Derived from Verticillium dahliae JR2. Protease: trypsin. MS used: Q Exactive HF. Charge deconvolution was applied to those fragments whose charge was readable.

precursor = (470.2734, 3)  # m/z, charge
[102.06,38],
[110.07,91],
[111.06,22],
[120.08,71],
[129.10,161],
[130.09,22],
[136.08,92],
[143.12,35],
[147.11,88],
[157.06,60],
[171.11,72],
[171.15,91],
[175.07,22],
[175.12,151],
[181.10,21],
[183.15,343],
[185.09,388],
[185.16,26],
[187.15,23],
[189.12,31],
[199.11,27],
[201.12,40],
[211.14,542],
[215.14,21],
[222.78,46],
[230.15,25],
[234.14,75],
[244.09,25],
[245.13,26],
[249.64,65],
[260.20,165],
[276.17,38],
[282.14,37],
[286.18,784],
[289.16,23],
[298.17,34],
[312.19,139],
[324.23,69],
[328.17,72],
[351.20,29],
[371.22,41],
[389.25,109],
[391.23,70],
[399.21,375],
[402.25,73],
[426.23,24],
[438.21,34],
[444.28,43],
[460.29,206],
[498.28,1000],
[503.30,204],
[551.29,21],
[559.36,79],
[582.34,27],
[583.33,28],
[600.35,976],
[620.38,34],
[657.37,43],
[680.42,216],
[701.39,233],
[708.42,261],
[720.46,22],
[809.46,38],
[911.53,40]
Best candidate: [+57.0215]-RNAVPITPTLNR (70%); or something unlisted (30%)
Measured neutral mass: 1407.798 Da
Peak identities:
143.12,int(AV-CO)
171.11,int(AV)
175.12,y_1
181.10,int(TP-H2O)
183.15,int(PI-CO)
187.15,int(IT-CO)
199.11,int(TP)
211.14,int(PI)
215.14,int(IT)
249.64,b_4++
289.16,y_2
298.17,b_5++
312.19,int(PIT)
328.17,b_2
351.20,y_6++
371.22,a_3
399.21,b_3
402.25,y_3
498.28,b_4
503.30,y_4
582.34,y_5-H2O
583.33,y_5-NH3
600.35,y_5
680.42,a_6
701.39,y_6
708.42,b_6
809.46,b_7
911.53,y_8